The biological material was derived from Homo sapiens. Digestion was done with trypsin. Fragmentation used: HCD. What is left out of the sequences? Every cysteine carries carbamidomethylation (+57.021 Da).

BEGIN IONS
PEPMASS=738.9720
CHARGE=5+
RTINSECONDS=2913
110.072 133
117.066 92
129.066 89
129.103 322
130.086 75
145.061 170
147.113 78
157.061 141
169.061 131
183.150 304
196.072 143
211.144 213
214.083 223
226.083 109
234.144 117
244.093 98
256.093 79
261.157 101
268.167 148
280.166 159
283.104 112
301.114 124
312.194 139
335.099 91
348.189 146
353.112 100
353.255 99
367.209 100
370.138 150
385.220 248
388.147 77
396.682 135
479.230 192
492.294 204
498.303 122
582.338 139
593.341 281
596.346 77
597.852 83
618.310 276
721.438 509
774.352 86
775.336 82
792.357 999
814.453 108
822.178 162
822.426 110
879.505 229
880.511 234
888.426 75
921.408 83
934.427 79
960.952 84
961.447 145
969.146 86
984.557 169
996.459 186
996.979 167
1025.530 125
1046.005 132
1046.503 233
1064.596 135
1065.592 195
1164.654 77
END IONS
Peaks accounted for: [(110.072, "H immonium"), (117.066, "a2"), (129.103, "y1-18"), (130.086, "y1-17"), (145.061, "b2"), (147.113, "y1"), (214.083, "b3-18"), (261.157, "y2"), (268.167, "internal-PLG"), (301.114, "b4-18"), (348.189, "y3"), (388.147, "b5-18"), (396.682, "y7^2"), (479.230, "y4"), (774.352, "y7-18"), (775.336, "y7-17"), (792.357, "y7"), (921.408, "y8"), (960.952, "y17^2"), (961.447, "y17^2+i"), (996.459, "y18^2"), (1025.530, "y29^3"), (1046.005, "y19^2"), (1046.503, "y19^2+i")]
Candidate: GSSSSPLGISVRAANSKVAFSAVRSTNHEPSEMSNK at M+1 (confidence 85%)
Modifications: none
Explained intensity: 40%
Bond coverage: 11 of 35
From protein: Cerebellin-4 (CBLN4, Q9NTU7)
Residues: 54-89
Taxon: Homo sapiens
Measured neutral mass: 3689.824 Da (M+1 peak)